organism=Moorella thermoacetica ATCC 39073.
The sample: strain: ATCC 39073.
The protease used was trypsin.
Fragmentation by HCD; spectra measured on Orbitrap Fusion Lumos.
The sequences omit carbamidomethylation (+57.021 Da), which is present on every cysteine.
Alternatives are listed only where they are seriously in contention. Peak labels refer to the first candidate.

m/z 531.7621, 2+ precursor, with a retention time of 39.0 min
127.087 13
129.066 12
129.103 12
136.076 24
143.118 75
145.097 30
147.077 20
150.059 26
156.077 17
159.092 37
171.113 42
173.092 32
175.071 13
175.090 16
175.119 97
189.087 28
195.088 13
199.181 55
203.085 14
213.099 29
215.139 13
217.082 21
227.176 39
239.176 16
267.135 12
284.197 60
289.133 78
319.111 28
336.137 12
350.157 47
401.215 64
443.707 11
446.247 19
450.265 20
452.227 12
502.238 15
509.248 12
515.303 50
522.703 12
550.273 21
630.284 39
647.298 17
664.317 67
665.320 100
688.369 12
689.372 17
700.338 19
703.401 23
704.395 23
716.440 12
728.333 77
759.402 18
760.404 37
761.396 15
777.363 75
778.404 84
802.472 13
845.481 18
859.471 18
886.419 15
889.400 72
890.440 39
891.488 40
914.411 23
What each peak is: y1 at 175.119; y3 at 401.215; y5 at 630.284; y7 at 890.440; b2 at 173.092; a2 at 145.097
Call: TALFNDPER
Confidence: 0.90
Lower-ranked matches: none
Formula: C46H71N13O16
Calculated monoisotopic mass: 1061.5142 Da
Precursor error: -4.3 ppm
Backbone bonds with an ion: 4 of 8
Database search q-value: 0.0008
Source protein: Asp23/Gls24 family envelope stress response protein (Moth_1186, Q2RJ89)
Taxon: Moorella thermoacetica
Measured neutral mass: 1061.510 Da
Stretches of unproven order: T1-A2, L3-F4, N5-D6, P7-E8